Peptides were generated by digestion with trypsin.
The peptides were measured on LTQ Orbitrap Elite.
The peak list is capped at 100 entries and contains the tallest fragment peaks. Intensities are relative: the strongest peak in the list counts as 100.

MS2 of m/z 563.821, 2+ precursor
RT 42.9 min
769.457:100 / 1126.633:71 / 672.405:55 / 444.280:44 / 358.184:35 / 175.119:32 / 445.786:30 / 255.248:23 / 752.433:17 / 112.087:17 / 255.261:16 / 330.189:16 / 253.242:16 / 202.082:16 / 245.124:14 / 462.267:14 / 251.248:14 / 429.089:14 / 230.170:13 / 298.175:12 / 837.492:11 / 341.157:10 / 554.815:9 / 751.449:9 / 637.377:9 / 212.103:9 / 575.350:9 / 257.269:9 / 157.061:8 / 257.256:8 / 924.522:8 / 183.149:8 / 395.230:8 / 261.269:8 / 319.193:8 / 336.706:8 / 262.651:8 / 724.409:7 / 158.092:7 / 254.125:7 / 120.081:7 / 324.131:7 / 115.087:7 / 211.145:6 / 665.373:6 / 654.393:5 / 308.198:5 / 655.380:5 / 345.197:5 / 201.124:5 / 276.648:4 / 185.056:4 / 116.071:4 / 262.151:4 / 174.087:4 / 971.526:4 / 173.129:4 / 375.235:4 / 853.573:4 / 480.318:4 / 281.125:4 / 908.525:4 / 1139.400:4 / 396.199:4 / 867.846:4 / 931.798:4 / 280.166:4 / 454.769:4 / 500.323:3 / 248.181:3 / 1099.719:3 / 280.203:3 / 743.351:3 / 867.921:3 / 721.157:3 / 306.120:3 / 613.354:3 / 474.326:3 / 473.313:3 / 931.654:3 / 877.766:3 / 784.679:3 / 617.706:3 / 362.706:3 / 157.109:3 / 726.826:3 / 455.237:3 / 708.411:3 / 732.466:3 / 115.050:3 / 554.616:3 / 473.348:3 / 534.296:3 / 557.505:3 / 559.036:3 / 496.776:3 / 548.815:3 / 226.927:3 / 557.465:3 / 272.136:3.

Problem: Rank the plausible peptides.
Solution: SNRPPISISR
Confidence in the match: firm

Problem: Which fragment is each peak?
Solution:
  112.09 imm(R-NH3)
  157.11 y1-H2O
  158.09 y1-NH3
  173.13 internal-IS-CO
  174.09 a2
  175.12 y1
  183.15 internal-PI-CO
  185.06 b2-NH3
  201.12 internal-IS
  202.08 b2
  211.15 internal-PI
  245.12 y2-NH3
  262.15 y2
  276.65 b5(2+)
  280.17 internal-PIS-H2O
  298.18 internal-PIS
  308.20 internal-PPI
  330.19 a3
  336.71 y6(2+)
  341.16 b3-NH3
  358.18 b3
  375.24 y3
  395.23 internal-PPIS
  454.77 y8-NH3(2+)
  455.24 b4
  462.27 y4
  554.82 p-H2O(2+)
  575.35 y5
  637.38 a6
  654.39 y6-H2O
  655.38 y6-NH3
  665.37 b6
  672.41 y6
  751.45 y7-H2O
  752.43 y7-NH3
  769.46 y7
  908.53 y8-NH3
  1126.63 p

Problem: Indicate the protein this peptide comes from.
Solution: Ribosomal protein L18 (A0A3Q2CMU1), residues 57 to 66 (other genes whose proteins hold it: 1).

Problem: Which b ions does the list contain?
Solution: b2, b3, b4, b5 and b6.

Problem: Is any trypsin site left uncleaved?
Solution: Zero.